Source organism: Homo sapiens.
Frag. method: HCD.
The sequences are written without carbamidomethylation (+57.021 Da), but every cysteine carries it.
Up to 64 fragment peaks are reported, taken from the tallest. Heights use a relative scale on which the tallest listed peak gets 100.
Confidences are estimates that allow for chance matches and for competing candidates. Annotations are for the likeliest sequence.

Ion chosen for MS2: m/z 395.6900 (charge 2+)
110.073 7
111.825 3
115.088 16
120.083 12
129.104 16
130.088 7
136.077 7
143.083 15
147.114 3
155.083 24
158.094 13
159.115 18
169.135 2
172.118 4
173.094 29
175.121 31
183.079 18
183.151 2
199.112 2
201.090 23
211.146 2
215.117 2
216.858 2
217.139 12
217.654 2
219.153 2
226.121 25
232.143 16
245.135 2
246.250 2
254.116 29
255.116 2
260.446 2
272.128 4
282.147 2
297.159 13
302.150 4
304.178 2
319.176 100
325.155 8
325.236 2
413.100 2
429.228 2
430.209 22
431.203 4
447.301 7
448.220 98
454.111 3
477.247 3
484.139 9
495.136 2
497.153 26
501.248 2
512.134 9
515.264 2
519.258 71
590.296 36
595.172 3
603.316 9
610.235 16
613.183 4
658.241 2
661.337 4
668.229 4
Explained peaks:
175.121	y1
232.143	y2
319.176	y3
448.220	y4
519.258	y5
590.296	y6
661.337	y7
201.090	b2
272.128	b3
158.094	y1-NH3
215.117	y2-NH3
302.150	y3-NH3
430.209	y4-H2O
501.248	y5-H2O
183.079	b2-H2O
254.116	b3-H2O
325.155	b4-H2O
173.094	a2
115.088	AA-CO internal
143.083	AA internal
Assignment: EAAAESGR
Reliability: confident
Runners-up: -
PTMs: none
Molecular formula: C30H51N11O14
Calculated mass: 789.3617 Da
Bonds covered: 7 of 7
From protein: Visual system homeobox 2 (VSX2, P58304)
Protein positions: 261-268
Taxon: Homo sapiens
Neutral mass: 789.365 Da
Residues whose order the peaks leave open: none